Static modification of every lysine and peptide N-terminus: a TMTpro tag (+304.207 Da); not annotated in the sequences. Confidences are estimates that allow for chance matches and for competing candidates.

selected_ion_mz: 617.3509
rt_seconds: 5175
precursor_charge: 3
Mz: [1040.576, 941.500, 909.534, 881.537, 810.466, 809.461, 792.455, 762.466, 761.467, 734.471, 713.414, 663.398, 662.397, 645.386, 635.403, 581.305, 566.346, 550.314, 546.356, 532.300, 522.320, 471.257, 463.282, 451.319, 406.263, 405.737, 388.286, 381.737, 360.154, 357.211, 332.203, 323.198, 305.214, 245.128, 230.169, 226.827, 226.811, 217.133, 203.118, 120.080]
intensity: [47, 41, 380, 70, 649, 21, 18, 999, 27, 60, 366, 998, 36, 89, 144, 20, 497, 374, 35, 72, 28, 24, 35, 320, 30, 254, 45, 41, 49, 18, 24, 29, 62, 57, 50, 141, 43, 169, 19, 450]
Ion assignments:
- y1+, 451.319
- y2+, 566.346
- y3+, 713.414
- y3++, 357.211
- y4+, 810.466
- y4++, 405.737
- y5+, 941.500
- y5++, 471.257
- b1+, 406.263
- b2+, 463.282
- b3+, 550.314
- b4+, 663.398
- b5+, 762.466
- b6+, 909.534
- b7+, 1040.576
- y4-H2O+, 792.455
- b3-H2O+, 532.300
- b4-H2O+, 645.386
- a3+, 522.320
- a4+, 635.403
- a5+, 734.471
- a6+, 881.537
- int. PF-CO, 217.133
- int. PF, 245.128
- int. PFD, 360.154
- Imm-F, 120.080
- intact tag, 305.214
Proposed peptides:
1) TGSIVFMPFDK [0.99]
Mods: only the fixed ones
Precursor mass error: +0.2 ppm
Explained intensity: 92%
Backbone bonds with an ion: 10 of 10
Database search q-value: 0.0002
Protein: Prolyl oligopeptidase family protein (Bd3466, Q6MHS4)
Protein's organism: Bdellovibrio bacteriovorus
Precursor neutral mass: 1849.031 Da

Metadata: Species: Bdellovibrio bacteriovorus HD100. The sample: strain: HD100 and K-12 MG1655; material: cell pellet; genotype: wild type; medium: Ca/HEPES buffer. Proteins were cut into peptides with trypsin. The instrument used was Orbitrap Fusion Lumos.